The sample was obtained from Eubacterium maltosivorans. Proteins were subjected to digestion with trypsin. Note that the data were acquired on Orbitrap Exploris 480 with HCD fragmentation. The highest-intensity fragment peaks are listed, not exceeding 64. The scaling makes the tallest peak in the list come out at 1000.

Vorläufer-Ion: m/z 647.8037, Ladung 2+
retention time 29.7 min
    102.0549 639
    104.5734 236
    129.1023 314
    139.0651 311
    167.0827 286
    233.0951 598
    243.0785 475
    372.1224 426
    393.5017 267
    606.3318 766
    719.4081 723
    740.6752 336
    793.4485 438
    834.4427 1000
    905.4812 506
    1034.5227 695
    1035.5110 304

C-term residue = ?
Arginine, symbol R.

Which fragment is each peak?
606.3318 is y5, 719.4081 is y6 +L, 834.4427 is y7 +D, 905.4812 is y8 +A, 1034.5227 is y9 +E, 243.0785 is b2-H2O, 372.1224 is b3-H2O, 102.0549 is a1, 233.0951 is a2

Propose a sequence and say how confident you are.
EMEADLNGFLR 0.90

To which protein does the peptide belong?
Bh protein (CPZ25_010870, A0A4P9C8B5), residues 72 to 82.